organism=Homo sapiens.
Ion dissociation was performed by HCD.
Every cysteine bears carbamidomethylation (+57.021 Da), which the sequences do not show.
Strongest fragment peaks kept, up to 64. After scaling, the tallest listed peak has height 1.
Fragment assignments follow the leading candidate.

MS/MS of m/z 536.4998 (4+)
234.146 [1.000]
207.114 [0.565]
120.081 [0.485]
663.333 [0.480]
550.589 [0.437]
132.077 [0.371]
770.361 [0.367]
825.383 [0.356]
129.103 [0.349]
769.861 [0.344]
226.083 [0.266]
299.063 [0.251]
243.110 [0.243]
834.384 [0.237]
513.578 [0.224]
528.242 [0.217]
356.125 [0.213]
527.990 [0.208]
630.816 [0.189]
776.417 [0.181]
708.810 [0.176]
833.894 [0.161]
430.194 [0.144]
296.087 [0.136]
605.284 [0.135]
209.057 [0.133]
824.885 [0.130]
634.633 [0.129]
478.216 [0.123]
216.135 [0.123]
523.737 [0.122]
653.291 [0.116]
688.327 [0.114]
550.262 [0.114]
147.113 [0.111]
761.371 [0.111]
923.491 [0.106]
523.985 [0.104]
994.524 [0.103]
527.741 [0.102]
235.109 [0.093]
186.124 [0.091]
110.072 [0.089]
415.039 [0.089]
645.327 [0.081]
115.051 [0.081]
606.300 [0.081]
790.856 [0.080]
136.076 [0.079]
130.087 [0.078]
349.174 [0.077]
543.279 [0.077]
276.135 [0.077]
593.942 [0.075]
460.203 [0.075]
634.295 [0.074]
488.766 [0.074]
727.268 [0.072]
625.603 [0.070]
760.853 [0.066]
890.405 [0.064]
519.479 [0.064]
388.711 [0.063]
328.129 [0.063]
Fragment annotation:
y1 +K 147.113
y2 +S 234.146
y3 +D 349.174
y4 +E 478.216
y6 +GK 663.333
y7 +L 776.417
y7++ 388.711
y8 +F 923.491
y9 +A 994.524
y11++ +HE 630.816
y12++ +D 688.327
y13++ +Y 769.861
y13+++ 513.578
y14++ +Q 833.894
y15+++ +F 605.284
y16+++ +S 634.295
b2 +NQ 243.110
y1-H2O 129.103
y1-NH3 130.087
y2-H2O 216.135
y4-H2O 460.203
y6-H2O 645.327
y9-H2O++ 488.766
y13-H2O++ 760.853
y14-NH3++ 825.383
b2-NH3 226.083
int(GK) 186.124
int(SF-CO) 207.114
int(SF) 235.109
int(FQ) 276.135
int(GKED) 430.194
imm H 110.072
imm F 120.081
imm Y 136.076
y16+++ M+1 634.633
y13++ M+1 770.361
Suggested sequence: NQSFQYDHEAFLGKEDSK (high)
Modifications: none | Calculated monoisotopic mass: 2141.9654 Da | Error: +2.2 ppm | Protein match: Reticulocalbin-1 (RCN1, Q15293) | Residues: 53-70 | Taxon: Homo sapiens | Order not shown by the fragments: N1-Q2, H8-E9, G13-K14